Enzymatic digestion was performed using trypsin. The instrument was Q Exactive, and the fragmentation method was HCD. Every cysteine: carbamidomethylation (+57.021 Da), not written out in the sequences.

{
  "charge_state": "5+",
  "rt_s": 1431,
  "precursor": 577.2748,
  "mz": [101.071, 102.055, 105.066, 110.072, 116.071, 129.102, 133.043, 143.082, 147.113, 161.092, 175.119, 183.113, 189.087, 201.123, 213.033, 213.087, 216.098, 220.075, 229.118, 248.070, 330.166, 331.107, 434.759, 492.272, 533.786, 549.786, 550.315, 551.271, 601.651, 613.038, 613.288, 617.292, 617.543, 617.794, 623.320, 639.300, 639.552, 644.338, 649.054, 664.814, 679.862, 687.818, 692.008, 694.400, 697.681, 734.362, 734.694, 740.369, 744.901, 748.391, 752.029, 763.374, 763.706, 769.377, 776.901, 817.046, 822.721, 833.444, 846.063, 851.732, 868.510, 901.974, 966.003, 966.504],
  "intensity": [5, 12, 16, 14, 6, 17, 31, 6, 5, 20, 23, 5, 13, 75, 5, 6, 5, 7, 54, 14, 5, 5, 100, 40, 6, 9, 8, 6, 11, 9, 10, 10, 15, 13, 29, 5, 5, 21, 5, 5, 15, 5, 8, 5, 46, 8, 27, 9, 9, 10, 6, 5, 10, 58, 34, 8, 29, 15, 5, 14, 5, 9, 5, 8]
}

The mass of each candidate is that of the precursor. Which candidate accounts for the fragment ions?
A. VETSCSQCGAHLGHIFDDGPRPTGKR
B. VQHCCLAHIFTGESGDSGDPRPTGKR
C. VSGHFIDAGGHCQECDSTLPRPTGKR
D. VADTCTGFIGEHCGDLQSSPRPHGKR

A, i.e. VETSCSQCGAHLGHIFDDGPRPTGKR. Matched fragment ions of the b and y series: 21 for A, 2 for B, 1 for C and 1 for D.

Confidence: 99%
Ions assigned: 101.07 is Imm-Q, 102.06 is Imm-E, 110.07 is Imm-H, 133.04 is Imm-C(cam), 161.09 is internal TS-CO, 175.12 is y1, 189.09 is internal TS, 201.12 is a2, 216.10 is internal SQ, 220.08 is internal SC-CO, 229.12 is b2, 248.07 is internal SC, 330.17 is b3, 434.76 is y8++, 492.27 is y9++, 549.79 is y10++, 601.65 is y16+++, 623.32 is y11++, 644.34 is y18+++, 679.86 is y12++, 697.68 is y19+++, 740.37 is y20+++, 748.39 is y13++, 769.38 is y21+++, 776.90 is y14++, 822.72 is y22+++, 833.44 is y15++, 851.73 is y23+++, 868.51 is y8, 901.97 is y16++, 966.00 is y18++, 966.50 is y9-NH3